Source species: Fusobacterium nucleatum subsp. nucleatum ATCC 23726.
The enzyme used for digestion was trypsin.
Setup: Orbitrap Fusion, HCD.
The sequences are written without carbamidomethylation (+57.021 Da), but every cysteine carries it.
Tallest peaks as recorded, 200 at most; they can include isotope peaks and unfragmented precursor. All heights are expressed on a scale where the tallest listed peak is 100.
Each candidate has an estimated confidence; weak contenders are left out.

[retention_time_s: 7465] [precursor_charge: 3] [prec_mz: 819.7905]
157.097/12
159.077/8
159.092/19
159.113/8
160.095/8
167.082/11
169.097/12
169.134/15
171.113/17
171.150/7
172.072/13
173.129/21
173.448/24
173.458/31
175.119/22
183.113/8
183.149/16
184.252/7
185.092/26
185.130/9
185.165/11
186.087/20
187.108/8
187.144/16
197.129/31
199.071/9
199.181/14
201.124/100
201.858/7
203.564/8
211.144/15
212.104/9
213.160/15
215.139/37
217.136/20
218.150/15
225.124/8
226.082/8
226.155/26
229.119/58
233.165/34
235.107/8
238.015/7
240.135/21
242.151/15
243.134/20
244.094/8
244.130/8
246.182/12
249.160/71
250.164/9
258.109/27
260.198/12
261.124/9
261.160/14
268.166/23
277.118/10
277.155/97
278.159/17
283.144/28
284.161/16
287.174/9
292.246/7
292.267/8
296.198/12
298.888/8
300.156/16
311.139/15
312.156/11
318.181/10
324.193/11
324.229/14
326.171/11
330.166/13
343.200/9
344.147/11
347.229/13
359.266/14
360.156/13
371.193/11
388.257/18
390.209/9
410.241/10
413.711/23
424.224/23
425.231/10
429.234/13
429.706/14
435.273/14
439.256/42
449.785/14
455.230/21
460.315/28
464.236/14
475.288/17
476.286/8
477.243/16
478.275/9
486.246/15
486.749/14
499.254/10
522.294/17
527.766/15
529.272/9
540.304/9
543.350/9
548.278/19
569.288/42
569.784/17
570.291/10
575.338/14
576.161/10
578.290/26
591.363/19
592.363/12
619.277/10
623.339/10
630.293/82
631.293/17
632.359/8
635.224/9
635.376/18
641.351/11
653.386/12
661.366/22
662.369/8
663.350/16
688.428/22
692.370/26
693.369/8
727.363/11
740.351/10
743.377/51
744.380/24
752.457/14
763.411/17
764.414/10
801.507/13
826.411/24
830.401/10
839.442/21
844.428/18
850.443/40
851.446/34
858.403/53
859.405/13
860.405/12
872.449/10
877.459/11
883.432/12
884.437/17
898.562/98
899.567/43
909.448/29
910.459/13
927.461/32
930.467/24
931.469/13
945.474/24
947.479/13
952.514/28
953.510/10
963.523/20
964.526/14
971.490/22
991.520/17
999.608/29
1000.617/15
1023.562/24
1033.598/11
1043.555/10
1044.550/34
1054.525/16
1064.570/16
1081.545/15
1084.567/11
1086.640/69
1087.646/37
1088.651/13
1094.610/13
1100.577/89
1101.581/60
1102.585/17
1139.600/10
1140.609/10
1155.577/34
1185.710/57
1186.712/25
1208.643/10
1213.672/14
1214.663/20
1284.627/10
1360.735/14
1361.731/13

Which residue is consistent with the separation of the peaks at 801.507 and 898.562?
The separation is 97.055, consistent with proline (P) at residue mass 97.053.

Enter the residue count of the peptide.
23 residues.

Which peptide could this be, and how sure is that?
DIPKN[Deamidated]GTMITTVVSTPLLDTIVK (0.95)

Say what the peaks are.
201.124 (a2); 898.562 (y8); 630.293 (int. PKN[Deamidated]GTM); 1086.640 (y10); 229.119 (b2); 1185.710 (y11); 858.403 (b8); 899.567 (y8 13C); 439.256 (int. PLLD); 569.288 (b5); 1087.646 (y10 13C); 1155.577 (b11-H2O); 999.608 (y9); 460.315 (y4); 578.290 (b11-H2O 2+); 1186.712 (y11 13C); 971.490 (b9); 688.428 (y6); 631.293 (int. PKN[Deamidated]GTM 13C); 477.243 (b9-H2O 2+); 1054.525 (b10-H2O); 527.766 (b10-H2O 2+); 486.246 (b9 2+); 1000.617 (y9 13C); 486.749 (b9 2+ 13C); 575.338 (y5); 429.706 (b8 2+); 324.229 (int. PLL); 449.785 (y8 2+); 359.266 (y3); 429.234 (int. DTIV); 1088.651 (y10 13C2); 859.405 (b8 13C); 801.507 (y7); 330.166 (int. LDT); 860.405 (b8 13C2); 653.386 (int. PLLDTI); 246.182 (y2); 727.363 (b7); 312.156 (int. LDT-H2O); 326.171 (b3); 499.254 (int. PKN[Deamidated]GT); 570.291 (b5 13C); 540.304 (int. PLLDT)

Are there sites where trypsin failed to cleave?
1 altogether: after K4.

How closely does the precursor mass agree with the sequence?
theoretical_mz=819.7889; error=+2.0 ppm.